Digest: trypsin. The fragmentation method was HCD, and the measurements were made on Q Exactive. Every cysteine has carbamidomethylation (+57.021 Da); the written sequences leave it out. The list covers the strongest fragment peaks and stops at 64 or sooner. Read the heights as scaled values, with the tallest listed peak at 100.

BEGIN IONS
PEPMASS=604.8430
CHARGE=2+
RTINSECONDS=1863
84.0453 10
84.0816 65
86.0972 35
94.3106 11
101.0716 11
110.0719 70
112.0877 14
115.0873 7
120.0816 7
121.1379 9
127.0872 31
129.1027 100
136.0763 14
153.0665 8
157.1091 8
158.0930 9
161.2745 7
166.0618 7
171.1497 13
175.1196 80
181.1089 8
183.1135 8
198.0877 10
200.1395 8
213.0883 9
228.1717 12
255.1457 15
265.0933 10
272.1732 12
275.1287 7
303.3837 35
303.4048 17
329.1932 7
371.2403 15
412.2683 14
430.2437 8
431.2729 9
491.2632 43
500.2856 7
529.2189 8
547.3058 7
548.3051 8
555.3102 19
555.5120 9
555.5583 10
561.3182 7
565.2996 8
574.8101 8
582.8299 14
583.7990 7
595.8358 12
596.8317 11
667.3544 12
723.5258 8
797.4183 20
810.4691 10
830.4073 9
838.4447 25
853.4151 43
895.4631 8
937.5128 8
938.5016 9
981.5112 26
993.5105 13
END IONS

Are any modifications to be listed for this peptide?
No modification to report.

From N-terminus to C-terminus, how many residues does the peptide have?
Peptide length = 11 residues.

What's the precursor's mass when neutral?
1207.671 Da, calculated as (m/z − 1.00728) × 2.

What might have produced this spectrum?
- VVGRPAEEVPR (prob. 99%)

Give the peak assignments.
84.05 immonium E-H2O | 112.09 immonium R-NH3 | 157.11 y1-H2O | 158.09 y1-NH3 | 171.15 a2 | 175.12 y1 | 228.17 a3 | 255.15 y2-NH3 | 272.17 y2 | 371.24 y3 | 412.27 b4 | 500.29 y4 | 555.31 y10++ | 595.84 prec-H2O++ | 797.42 y7 | 838.44 b8 | 937.51 b9 | 993.51 y9-NH3

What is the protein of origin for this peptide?
F420-non-reducing hydrogenase large subunit (HNP85_001409, A0A7J9NQH2), residues 45 to 55 (not unique: other genes encoding it, 4).

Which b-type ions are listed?
b4, b8 and b9.